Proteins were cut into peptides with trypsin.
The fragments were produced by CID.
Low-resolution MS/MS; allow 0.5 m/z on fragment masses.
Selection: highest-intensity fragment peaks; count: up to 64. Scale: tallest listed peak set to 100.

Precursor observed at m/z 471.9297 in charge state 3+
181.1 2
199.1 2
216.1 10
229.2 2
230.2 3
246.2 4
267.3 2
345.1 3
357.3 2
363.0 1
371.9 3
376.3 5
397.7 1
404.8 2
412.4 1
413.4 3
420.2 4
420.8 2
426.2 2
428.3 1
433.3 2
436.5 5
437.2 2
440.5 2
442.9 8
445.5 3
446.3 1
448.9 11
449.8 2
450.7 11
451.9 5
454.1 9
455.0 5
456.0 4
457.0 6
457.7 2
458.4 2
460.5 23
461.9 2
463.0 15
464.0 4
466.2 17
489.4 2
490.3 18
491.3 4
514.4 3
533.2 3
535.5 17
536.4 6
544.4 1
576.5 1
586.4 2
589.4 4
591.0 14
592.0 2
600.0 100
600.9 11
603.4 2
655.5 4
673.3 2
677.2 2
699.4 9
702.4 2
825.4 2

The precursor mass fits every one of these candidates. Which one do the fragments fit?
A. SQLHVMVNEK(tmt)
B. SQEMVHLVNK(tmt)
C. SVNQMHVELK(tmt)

B: SQEMVHLVNK(tmt). The b and y ion matches total 5 for A, 12 for B and 3 for C.

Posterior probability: 0.99
Ions assigned: 600.0 (y8²⁺), 490.3 (y2), 535.5 (y7²⁺), 466.2 (p-H2O³⁺), 463.0 (b8²⁺), 591.0 (y8-H2O²⁺), 216.1 (b2), 454.1 (b8-H2O²⁺ or b8-NH3²⁺), 376.3 (y1), 420.2 (y5²⁺), 491.3 (y2+i), 589.4 (y3), 413.4 (b7²⁺), 345.1 (b3), 199.1 (b2-NH3)